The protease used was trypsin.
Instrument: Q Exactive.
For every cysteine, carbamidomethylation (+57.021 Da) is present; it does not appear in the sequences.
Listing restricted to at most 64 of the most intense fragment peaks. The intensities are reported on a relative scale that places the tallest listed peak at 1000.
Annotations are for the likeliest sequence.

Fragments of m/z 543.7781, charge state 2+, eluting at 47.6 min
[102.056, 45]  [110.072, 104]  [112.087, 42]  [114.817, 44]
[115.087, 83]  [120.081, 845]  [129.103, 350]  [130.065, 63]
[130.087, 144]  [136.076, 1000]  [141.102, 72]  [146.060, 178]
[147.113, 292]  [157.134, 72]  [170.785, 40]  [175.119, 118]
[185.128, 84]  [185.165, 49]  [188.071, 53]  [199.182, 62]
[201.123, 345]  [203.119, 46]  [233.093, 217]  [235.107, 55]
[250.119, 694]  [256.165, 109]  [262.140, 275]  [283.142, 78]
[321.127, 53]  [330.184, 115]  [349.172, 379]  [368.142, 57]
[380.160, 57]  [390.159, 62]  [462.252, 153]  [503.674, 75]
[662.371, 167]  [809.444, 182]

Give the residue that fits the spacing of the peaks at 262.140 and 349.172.
Gap 87.032: serine (S), residue mass 87.032.

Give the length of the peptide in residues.
Residue count: 9.

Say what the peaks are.
| m/z | ion |
|---|---|
| 120.081 | immonium F |
| 129.103 | y1-H2O |
| 130.087 | y1-NH3 |
| 136.076 | immonium Y |
| 147.113 | y1 |
| 201.123 | internal SI |
| 235.107 | internal FS |
| 250.119 | a2 |
| 262.140 | y2 |
| 349.172 | y3 |
| 462.252 | y4 |
| 662.371 | y6 |
| 809.444 | y7 |

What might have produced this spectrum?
{"NYFSIISDK": "99%"}